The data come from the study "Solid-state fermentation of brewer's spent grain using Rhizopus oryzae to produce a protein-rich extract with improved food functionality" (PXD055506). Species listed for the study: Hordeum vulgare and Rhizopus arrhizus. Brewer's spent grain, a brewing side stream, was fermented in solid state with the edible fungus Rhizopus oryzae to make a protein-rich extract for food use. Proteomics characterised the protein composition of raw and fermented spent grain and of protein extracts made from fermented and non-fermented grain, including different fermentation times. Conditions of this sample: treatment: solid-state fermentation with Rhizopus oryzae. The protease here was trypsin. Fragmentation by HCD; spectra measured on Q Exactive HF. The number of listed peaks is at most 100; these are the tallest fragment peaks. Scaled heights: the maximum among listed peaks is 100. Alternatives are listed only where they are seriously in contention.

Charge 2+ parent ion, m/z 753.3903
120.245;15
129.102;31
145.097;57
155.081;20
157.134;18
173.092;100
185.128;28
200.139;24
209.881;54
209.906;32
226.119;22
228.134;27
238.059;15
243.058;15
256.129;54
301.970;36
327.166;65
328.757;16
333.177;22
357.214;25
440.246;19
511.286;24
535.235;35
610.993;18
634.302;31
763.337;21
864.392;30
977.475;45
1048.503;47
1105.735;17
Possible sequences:
- TATALALTEVSDADK (99%)
Modifications: none
Molecular formula: C63H108N16O26
Share of listed intensity explained: 70%
Bond coverage: 8 of 14
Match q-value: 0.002
Measured neutral mass: 1504.766 Da
Assignments: 333.177: y3; 535.235: y5; 634.302: y6; 763.337: y7; 864.392: y8; 977.475: y9; 1048.503: y10; 173.092: b2; 129.102: y1-H2O; 155.081: b2-H2O; 256.129: b3-H2O; 327.166: b4-H2O; 440.246: b5-H2O; 511.286: b6-H2O; 145.097: a2; 157.134: internal AL-CO; 185.128: internal AL; 357.214: internal ATAL